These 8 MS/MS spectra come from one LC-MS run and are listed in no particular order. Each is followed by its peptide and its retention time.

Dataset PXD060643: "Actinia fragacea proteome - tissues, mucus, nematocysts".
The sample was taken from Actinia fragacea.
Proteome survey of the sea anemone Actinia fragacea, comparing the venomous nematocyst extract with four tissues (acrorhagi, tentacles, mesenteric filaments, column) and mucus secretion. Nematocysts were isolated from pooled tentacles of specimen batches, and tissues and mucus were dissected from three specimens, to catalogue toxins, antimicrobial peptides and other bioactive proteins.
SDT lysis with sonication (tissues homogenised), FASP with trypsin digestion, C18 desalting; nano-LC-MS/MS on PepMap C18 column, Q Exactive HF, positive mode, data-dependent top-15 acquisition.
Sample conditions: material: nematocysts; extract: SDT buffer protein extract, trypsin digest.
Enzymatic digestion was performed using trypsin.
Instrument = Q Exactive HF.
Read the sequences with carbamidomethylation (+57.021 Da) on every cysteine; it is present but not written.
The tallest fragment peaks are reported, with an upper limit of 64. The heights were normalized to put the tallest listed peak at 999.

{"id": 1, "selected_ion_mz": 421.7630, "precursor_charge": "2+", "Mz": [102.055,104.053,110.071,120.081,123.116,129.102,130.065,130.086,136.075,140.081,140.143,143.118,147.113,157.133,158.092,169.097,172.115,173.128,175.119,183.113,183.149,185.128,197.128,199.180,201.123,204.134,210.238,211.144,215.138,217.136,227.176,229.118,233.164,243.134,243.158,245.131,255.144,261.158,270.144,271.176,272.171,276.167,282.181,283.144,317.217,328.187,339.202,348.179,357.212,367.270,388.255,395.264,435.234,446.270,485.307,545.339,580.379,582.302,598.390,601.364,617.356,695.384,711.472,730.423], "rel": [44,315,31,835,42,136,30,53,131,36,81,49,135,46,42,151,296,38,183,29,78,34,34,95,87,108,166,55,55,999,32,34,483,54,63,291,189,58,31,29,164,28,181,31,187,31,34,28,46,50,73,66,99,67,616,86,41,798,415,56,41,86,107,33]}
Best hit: MILPALGK
ID confidence: 0.99
Annotation:
ion	m/z
imm(M)	104.053
y1-H2O+	129.102
y1-NH3+	130.086
y1+	147.113
y2+	204.134
a2+	217.136
y5++	243.158
b2+	245.131
internal LPA	282.181
y3+	317.217
internal PALG	339.202
y4+	388.255
internal ILPA	395.264
y5+	485.307
y6+	598.390
y7+	711.472
Retention time: 50.6 min

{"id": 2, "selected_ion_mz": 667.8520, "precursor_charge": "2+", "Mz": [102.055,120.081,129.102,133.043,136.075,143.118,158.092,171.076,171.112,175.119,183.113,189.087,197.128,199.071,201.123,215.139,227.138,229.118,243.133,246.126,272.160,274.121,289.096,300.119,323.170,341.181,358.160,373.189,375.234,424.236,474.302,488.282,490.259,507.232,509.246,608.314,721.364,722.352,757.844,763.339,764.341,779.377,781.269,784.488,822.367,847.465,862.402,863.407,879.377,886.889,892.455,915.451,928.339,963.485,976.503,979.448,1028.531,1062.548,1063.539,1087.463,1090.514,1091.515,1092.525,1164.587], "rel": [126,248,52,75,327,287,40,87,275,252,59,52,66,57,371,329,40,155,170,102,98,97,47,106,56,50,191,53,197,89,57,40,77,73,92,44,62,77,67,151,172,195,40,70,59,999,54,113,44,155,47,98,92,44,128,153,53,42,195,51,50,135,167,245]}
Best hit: AVTSEPFLDISR
ID confidence: 0.99
Annotation:
ion	m/z
imm(E)	102.055
imm(F)	120.081
a2+	143.118
y1-NH3+	158.092
b2+	171.112
y1+	175.119
b3+	272.160
b4-H2O+	341.181
y3+	375.234
y7++	424.236
y4+	490.259
y7+	847.465
y8+	976.503
y9+	1063.539
y10+	1164.587
Likely interfering peptide: LEDLVCDVVDR (2+), giving b2+ 243.133, b3+ 358.160, y4+ 488.282, y6+ 763.339, y7+ 862.402, y9+ 1090.514
Retention time: 55.5 min

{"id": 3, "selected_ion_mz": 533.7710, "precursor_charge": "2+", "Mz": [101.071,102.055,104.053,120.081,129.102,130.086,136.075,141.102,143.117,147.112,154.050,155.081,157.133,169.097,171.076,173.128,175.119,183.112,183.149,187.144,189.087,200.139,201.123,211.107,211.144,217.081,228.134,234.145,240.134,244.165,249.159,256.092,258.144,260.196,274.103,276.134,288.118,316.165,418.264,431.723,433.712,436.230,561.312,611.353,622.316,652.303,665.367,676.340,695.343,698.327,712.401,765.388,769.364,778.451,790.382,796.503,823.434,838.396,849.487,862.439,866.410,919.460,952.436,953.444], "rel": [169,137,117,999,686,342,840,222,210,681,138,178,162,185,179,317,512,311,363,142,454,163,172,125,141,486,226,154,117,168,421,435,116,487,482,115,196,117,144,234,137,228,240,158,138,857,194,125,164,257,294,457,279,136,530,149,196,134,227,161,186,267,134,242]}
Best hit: FGPLSENFR
ID confidence: 0.99
Annotation:
ion	m/z
imm(E)	102.055
imm(F)	120.081
y1+	175.119
y7++	431.723
y3+	436.230
y5+	652.303
y6+	765.388
y7+	862.439
y8+	919.460
Retention time: 48.0 min

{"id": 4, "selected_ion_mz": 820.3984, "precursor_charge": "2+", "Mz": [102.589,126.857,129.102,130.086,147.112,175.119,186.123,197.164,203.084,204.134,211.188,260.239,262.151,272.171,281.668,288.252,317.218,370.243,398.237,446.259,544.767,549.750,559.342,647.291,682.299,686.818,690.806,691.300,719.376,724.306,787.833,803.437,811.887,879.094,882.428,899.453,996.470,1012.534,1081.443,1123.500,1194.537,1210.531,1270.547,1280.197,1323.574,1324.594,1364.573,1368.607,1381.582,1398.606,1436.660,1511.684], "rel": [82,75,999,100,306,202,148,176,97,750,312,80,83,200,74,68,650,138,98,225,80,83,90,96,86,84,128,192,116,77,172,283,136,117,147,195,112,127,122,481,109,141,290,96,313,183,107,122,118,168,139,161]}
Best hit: KIQNCNYCLELGK
ID confidence: 0.99
Annotation:
ion	m/z
y1-H2O+	129.102
y1-NH3+	130.086
y1+	147.112
y2-H2O+	186.123
y2+	204.134
y3+	317.218
b3+	370.243
y4+	446.259
y5+	559.342
y11-H2O++	690.806
y11-NH3++	691.300
y6+	719.376
prec-NH3++	811.887
y7+	882.428
y8+	996.470
b8+	1081.443
b9+	1194.537
y10+	1270.547
b10+	1323.574
y11-NH3+	1381.582
y11+	1398.606
b11+	1436.660
y12+	1511.684
Retention time: 33.4 min

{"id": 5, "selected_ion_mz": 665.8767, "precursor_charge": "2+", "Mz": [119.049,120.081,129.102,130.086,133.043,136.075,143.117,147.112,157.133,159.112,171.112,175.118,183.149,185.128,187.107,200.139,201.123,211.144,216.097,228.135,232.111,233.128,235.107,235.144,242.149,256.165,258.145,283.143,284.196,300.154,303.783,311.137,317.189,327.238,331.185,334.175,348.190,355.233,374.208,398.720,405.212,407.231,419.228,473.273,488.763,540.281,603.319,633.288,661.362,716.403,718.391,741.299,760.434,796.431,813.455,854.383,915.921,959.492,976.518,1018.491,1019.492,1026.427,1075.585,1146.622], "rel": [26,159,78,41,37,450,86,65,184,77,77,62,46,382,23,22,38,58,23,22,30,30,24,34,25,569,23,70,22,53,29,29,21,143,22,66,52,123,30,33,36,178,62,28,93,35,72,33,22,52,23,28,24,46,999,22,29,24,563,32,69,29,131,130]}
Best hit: ALAVYPLNTNVR
ID confidence: 0.99
Annotation:
ion	m/z
imm(Y)	136.075
internal AV-CO	143.117
a2+	157.133
internal AV	171.112
y1+	175.118
internal PL-CO	183.149
b2+	185.128
internal LN-CO	200.139
internal PL	211.144
internal NT	216.097
internal LN	228.135
b3+	256.165
internal LAV	284.196
a4+	327.238
internal AVY	334.175
b4+	355.233
internal YPL	374.208
y7-NH3++	398.720
y7++	407.231
internal VYPL	473.273
y8++	488.763
y5+	603.319
y6+	716.403
y7-NH3+	796.431
y7+	813.455
y8-NH3+	959.492
y8+	976.518
y9+	1075.585
y10+	1146.622
Retention time: 50.8 min

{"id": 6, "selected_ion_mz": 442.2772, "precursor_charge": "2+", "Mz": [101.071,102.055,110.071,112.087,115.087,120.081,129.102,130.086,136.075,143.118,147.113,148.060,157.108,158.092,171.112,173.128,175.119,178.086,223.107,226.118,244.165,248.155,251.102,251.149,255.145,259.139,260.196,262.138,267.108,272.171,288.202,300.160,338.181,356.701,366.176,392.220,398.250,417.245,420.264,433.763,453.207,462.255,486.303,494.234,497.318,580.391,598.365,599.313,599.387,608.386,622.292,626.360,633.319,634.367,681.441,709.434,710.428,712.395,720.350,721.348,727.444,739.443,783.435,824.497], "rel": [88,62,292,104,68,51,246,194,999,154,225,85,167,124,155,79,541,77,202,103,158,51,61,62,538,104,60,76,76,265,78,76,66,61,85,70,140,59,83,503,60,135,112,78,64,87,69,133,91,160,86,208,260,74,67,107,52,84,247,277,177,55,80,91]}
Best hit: RQLPITR
ID confidence: 0.99
Annotation:
ion	m/z
imm(Q)	101.071
imm(R-NH3)	112.087
y1-H2O+	157.108
y1-NH3+	158.092
y1+	175.119
b4++	248.155
y2-NH3+	259.139
b3+	398.250
prec-NH3++	433.763
y4+	486.303
a5+	580.391
y5+	599.387
b5+	608.386
a6+	681.441
b6+	709.434
y6+	727.444
Retention time: 15.1 min

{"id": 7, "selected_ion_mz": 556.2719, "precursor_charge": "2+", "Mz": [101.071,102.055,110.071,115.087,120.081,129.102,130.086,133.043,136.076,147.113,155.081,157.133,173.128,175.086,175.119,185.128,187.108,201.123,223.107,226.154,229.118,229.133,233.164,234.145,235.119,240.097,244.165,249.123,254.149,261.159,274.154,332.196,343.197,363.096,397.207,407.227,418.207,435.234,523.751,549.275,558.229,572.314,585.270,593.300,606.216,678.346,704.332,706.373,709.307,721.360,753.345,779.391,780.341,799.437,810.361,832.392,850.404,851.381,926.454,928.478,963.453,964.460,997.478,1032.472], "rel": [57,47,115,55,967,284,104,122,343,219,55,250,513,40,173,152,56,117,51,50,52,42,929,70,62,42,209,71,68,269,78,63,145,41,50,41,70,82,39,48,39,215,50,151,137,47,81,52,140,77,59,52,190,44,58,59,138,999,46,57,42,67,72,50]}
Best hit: FIAACNPYR
ID confidence: 0.99
Annotation:
ion	m/z
imm(F)	120.081
imm(C(cam))	133.043
imm(Y)	136.076
internal IA-CO	157.133
y1+	175.119
internal IA	185.128
a2+	233.164
b2+	261.159
b3+	332.196
y3-NH3+	418.207
y3+	435.234
y4+	549.275
y5+	709.307
y6+	780.341
y7+	851.381
y8+	964.460
Retention time: 33.1 min

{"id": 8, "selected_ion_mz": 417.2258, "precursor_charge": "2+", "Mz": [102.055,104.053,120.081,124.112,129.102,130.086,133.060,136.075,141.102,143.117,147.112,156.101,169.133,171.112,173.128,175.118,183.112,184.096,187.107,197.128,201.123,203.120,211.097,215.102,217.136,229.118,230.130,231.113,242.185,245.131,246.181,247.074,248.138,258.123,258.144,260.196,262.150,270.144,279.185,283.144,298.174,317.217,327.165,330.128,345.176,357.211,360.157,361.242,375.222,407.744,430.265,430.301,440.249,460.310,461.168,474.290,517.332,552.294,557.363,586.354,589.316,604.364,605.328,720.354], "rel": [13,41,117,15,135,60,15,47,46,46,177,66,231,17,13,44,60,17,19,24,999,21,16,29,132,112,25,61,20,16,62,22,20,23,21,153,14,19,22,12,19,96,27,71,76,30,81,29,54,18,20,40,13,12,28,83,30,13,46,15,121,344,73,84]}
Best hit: LMDVDLK
ID confidence: 0.99
Annotation:
ion	m/z
imm(M)	104.053
y1-H2O+	129.102
y1-NH3+	130.086
y1+	147.112
a2+	217.136
y2-H2O+	242.185
b2+	245.131
y2+	260.196
internal DVD	330.128
y3-H2O+	357.211
b3+	360.157
y3+	375.222
internal MDVD	461.168
y4+	474.290
y5+	589.316
y6+	720.354
Retention time: 39.0 min